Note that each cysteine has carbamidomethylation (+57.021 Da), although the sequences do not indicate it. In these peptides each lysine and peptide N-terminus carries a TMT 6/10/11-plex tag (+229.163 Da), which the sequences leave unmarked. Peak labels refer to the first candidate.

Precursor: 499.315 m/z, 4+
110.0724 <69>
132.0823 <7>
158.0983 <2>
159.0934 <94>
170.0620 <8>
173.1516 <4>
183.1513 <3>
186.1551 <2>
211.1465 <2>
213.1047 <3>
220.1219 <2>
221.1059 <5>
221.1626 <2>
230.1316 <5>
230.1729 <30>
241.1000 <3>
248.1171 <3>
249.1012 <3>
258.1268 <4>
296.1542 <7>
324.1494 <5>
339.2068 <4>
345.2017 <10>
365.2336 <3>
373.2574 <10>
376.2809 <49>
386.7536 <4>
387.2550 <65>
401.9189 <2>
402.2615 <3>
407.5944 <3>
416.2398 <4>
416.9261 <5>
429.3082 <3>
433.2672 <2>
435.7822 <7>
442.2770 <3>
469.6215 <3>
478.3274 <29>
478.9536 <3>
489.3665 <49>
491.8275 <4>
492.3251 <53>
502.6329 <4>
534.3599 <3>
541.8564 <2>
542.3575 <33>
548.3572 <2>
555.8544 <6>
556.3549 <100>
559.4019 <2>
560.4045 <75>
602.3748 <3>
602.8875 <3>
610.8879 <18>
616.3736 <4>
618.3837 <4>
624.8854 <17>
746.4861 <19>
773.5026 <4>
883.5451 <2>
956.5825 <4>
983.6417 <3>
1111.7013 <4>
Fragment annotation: y1+ +K 376.2809; y2+ +L 489.3665; y3+ +A 560.4045; y4+ +W 746.4861; y5+ +H 883.5451; y5++ 442.2770; b1+ +D 345.2017; b2+ +A 416.2398; b3+ +K 773.5026; b3++ 387.2550; b4++ +P 435.7822; b5+ +L 983.6417; b5++ 492.3251; b6+ +Q 1111.7013; b6++ 556.3549; b7++ +H 624.8854; b7+++ 416.9261; b8+++ +W 478.9536; b9+++ +A 502.6329; y4-NH3++ 365.2336; b7-NH3++ 616.3736; internal PL-CO 183.1513; internal PL 211.1465; internal WA-CO 230.1316; internal WA 258.1268; internal HW-CO 296.1542; internal HW 324.1494; internal PLQ 339.2068; internal AK 429.3082; H immonium 110.0724; W immonium 159.0934; cleaved tag 230.1729
Possible identities:
1) DAKPLQHWALK - secure
Mods: only the fixed ones; Molecular formula: C85[13C]12H155N20[15N]3O21; Intensity explained: 79%; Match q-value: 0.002; Order taken from the database: none

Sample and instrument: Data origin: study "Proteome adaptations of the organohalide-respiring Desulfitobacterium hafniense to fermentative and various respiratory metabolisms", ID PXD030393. This sample is of Desulfitobacterium hafniense DCB-2 origin. Sample conditions: strain: DCB-2; material: cells; extract: OFF-Gel peptide fraction; fraction: 11. The digest was prepared with trypsin. How were the spectra acquired? On Orbitrap Fusion Lumos, using HCD.